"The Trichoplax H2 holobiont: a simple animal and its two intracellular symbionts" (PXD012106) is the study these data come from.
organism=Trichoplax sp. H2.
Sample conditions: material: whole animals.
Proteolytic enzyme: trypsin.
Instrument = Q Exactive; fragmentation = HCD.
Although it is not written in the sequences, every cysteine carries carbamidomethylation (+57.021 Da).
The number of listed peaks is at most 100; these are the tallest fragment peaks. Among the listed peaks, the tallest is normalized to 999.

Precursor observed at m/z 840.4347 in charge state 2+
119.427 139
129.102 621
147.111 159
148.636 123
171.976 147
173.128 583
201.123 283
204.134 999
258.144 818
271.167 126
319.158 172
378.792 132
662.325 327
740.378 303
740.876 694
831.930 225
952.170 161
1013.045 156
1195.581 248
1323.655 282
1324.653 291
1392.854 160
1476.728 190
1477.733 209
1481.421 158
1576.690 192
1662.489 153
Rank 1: SLGVGATGLKDQYADGK (0.90)
Mods: none | Elemental formula: C72H118N20O26 | Error: +1.3 ppm | Intensity explained: 71% | Bond coverage: 7 of 16 | Neutral mass: 1678.855 Da | Residues the ladder does not order: S1-L2, G5-A6, T7-A14
Peak assignments:
- y1, 147.11
- y2, 204.13
- y3, 319.16
- y11, 1195.58
- y13, 1323.66
- y13^2, 662.33
- y15^2, 740.38
- b2, 201.12
- b3, 258.14
- b15, 1476.73
- y1-H2O, 129.10
- a2, 173.13
- precursor-NH3^2, 831.93
- y13 isotope, 1324.65
- b15 isotope, 1477.73